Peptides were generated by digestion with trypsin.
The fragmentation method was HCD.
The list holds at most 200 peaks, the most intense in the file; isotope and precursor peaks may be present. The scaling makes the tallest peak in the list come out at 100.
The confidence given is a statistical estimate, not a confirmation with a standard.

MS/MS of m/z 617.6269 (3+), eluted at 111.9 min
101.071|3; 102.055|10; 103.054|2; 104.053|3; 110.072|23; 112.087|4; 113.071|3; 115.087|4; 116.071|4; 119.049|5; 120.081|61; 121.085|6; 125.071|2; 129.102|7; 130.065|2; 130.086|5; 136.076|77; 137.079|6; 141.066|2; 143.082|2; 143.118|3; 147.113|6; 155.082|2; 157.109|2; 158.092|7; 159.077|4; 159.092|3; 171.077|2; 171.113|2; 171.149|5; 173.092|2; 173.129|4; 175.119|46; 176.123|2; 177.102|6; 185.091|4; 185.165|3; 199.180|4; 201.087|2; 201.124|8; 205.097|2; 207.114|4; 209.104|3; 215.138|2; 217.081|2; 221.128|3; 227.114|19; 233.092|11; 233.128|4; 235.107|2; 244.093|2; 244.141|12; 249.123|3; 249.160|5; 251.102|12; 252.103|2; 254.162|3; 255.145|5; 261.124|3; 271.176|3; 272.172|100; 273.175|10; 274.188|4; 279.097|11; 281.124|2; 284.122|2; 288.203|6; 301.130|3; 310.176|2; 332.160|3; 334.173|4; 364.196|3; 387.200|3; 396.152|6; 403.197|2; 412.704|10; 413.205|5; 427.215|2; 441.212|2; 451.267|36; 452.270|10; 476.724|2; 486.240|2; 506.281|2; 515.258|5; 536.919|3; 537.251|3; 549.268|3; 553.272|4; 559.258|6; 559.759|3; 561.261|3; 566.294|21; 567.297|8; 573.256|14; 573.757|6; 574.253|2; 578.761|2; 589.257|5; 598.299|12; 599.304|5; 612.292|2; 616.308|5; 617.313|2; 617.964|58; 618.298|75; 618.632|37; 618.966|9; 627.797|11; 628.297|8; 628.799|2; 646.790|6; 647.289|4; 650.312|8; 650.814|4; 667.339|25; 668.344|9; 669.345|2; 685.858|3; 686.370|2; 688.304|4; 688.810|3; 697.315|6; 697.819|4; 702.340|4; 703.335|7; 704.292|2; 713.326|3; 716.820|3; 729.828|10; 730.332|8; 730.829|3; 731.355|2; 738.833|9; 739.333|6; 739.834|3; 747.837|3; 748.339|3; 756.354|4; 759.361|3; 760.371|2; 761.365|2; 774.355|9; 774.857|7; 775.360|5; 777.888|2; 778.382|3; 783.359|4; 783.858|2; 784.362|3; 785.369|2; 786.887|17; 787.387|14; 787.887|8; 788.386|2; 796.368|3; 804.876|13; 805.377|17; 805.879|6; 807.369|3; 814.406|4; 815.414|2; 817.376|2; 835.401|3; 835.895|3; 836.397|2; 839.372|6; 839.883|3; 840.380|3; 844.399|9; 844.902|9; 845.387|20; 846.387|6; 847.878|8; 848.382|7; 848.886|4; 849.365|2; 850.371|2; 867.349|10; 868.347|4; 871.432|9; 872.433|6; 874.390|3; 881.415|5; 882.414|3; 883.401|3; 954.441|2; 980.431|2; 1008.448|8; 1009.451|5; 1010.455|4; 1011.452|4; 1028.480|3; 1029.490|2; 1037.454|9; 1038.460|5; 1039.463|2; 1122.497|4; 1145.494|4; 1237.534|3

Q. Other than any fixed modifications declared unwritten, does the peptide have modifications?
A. Yes, modified as follows: deamidation on N12.

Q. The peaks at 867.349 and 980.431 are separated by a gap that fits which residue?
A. Taking the difference yields 113.082, in agreement with leucine or isoleucine (L/I), residue mass 113.084.

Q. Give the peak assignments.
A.
ion	m/z
y1 +R	175.119
y2 +I	288.203
y3 +Y	451.267
y4 +N[Deamidated]	566.294
y5 +T	667.339
y5^2	334.173
y6 +F	814.406
y7 +G	871.432
y11^2	685.858
y13^2 +SD	786.887
y14^2 +D	844.399
b2 +YD	279.097
b7	867.349
b8 +L	980.431
b9 +G	1037.454
y1-18	157.109
y1-17	158.092
y2-17	271.176
y4-17	549.268
y5-17	650.312
y7-18^2	427.215
y13-18^2	777.888
y14-18^2	835.401
a2	251.102
internal-LG-28	143.118
internal-LG	171.113
internal-GF-28	177.102
internal-GF	205.097
internal-TN[Deamidated]	217.081
internal-FT-28	221.128
internal-FT	249.123
internal-RTE	387.200
imm. E	102.055
imm. R-17	112.087
imm. F	120.081
imm. Y	136.076
imm. F 13C	121.085
imm. Y 13C	137.079
y1 13C	176.123
a2 13C	252.103
y3 13C	452.270
y4 13C	567.297
y5 13C	668.344
y5 13C2	669.345
y13^2 13C	787.387
y13^2 13C2	787.887
y13^2 13C3	788.386
y6 13C	815.414
y14-18^2 13C	835.895
y14-18^2 13C2	836.397
y14^2 13C	844.902
b7 13C	868.347
y7 13C	872.433
b9 13C	1038.460
b9 13C2	1039.463

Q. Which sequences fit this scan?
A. {"YDSDRTELGFTN[Deamidated]YIR": "99%"}

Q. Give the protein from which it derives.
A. Protein disulfide-isomerase A5 (PDIA5, Q14554), residues 488 to 502.

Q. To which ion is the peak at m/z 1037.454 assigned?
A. m/z 1037.454 is identified as b9, representing the first 9 residues (YDSDRTELG), charge 1+.

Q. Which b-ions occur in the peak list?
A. b2, b7, b8 and b9.

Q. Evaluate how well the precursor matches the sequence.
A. The theoretical m/z is 617.6234, which gives an error of +5.7 ppm.